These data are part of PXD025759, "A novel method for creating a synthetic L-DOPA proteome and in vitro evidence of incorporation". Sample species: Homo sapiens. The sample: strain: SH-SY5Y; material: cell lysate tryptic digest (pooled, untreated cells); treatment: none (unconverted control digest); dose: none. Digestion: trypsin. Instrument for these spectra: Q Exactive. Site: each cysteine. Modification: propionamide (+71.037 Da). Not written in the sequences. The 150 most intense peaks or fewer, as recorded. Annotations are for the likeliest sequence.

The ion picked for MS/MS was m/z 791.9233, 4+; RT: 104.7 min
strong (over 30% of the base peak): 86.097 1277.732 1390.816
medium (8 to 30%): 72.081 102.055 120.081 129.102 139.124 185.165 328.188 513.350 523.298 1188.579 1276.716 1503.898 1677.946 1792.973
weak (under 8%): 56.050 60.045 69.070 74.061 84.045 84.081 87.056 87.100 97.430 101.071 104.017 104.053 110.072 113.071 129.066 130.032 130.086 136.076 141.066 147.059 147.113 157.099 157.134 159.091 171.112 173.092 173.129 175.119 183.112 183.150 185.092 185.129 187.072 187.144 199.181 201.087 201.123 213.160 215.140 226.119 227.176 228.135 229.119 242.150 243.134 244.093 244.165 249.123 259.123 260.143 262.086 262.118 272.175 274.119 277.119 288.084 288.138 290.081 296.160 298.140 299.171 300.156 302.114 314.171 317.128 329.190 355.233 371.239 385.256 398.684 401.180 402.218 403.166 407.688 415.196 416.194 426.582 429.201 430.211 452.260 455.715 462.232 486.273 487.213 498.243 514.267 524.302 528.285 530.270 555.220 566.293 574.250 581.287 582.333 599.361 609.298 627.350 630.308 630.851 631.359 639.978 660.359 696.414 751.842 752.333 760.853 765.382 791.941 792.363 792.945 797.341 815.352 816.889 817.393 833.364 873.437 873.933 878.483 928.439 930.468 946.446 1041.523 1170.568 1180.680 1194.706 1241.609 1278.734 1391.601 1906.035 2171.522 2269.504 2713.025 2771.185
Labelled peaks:
ion	m/z
y1	175.119
y3	385.256
y4	513.350
y10	1180.680
y11	1277.732
y11+++	426.582
y12	1390.816
y13	1503.898
y14	1677.946
y15	1792.973
b5	487.213
b6	574.250
b9	833.364
b10	946.446
b11++	530.270
b12	1188.579
b13++	630.308
b20++	1041.523
y10-NH3++	582.333
y11-NH3++	630.851
b2-H2O	226.119
b9-H2O	815.352
b10-H2O	928.439
b12-H2O	1170.568
b13-H2O	1241.609
internal-AL-CO	157.134
internal-EA-CO	173.092
internal-AL	185.129
internal-N[+0.9840]A	187.072
internal-TL-CO	187.144
internal-LL-CO	199.181
internal-EA	201.087
internal-LD-CO	201.123
internal-TL	215.140
internal-LL	227.176
internal-LD	229.119
internal-LE	243.134
internal-GN[+0.9840]A	244.093
internal-CI-CO	260.143
internal-DC-CO	262.086
internal-DGN[+0.9840]	288.084
internal-CI	288.138
internal-DC	290.081
internal-PPT	296.160
internal-ALD	300.156
internal-LEA	314.171
internal-LDC	403.166
internal-EALD	429.201
internal-PPTR	452.260
immonium S	60.045
immonium T	74.061
immonium E-H2O	84.045
immonium K-NH3	84.081
immonium L/I	86.097
immonium E	102.055
immonium L/I isotope	87.100
y11-NH3++ isotope	631.359
y11 isotope	1278.734
Ranking:
#1 KDGN[+0.9840]ASGTTLLEALDCILPPTRPTDKPLR - 70%
Observed mass: 3163.664 Da